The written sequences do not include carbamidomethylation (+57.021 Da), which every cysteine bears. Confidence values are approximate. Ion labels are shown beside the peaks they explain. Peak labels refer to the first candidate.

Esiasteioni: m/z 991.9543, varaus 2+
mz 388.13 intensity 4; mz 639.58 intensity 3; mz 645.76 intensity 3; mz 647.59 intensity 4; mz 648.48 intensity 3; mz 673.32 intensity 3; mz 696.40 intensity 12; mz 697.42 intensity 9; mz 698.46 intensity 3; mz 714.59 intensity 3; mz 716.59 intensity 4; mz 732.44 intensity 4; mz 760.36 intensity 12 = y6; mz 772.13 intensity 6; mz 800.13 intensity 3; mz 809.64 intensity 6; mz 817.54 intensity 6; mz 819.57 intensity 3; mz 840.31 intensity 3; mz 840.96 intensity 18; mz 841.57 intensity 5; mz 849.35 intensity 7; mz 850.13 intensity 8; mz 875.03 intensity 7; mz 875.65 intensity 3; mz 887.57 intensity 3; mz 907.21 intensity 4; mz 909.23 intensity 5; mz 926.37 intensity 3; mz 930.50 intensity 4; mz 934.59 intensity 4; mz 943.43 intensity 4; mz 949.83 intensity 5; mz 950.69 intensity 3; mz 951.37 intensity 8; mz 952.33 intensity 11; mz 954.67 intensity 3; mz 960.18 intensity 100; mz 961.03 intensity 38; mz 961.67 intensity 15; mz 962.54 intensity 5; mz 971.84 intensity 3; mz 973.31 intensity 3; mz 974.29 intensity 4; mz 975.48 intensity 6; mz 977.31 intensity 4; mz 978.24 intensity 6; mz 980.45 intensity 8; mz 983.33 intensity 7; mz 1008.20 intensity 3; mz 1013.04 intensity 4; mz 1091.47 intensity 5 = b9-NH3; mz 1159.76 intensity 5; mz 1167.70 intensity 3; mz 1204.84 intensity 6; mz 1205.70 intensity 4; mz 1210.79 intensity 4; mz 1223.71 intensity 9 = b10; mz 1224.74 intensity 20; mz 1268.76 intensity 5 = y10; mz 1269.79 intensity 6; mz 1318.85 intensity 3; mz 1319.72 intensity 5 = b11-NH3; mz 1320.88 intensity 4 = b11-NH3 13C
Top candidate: IGDQWDKQHDLGHM(+15.99)MR
Estimated probability: 50%
Also possible: IGDQWDKQHDLGHMM(+15.99)R 45%
Same sequence; the site is what is uncertain.
Organism: Mus musculus; Precursor neutral mass: 1981.894 Da

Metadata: The sample is from Mus musculus. Sample details: strain: 4T1; material: extracellular vesicles; treatment: vehicle (cremophor); time: 72 h; medium: EV-depleted medium with 5% FBS. Instrument for these spectra: LTQ Orbitrap Elite. The fragment scans are low resolution (about ±0.5 m/z).